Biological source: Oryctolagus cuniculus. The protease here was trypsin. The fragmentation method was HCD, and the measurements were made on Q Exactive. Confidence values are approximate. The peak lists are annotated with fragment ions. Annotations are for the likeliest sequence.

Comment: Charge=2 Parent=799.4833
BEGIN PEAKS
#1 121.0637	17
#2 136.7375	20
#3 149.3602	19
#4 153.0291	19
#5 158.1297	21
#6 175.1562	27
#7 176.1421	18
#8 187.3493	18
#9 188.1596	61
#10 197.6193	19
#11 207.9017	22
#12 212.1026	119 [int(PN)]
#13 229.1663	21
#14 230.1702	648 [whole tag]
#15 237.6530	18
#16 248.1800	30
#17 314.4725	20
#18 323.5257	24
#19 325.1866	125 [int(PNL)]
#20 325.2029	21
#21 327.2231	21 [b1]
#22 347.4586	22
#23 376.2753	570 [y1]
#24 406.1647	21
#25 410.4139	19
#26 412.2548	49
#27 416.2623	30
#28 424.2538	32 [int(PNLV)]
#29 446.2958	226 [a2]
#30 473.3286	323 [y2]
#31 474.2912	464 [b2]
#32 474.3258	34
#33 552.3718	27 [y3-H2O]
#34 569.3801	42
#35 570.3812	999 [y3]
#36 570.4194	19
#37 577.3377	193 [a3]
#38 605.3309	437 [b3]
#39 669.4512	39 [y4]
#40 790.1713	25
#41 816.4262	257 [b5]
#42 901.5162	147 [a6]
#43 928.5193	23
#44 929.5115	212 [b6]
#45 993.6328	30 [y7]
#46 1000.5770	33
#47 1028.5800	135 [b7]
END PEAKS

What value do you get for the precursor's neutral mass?
1596.952 Da, from (m/z − 1.00728) × 2.

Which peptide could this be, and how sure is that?
1. (tmt)-PFMPNLVPPK(tmt), 0.99

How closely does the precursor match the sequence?
Referenced to the computed m/z of 799.4807, the error is +3.3 ppm.

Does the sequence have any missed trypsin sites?
Missed sites: 0.

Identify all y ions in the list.
y1, y2, y3, y4 and y7.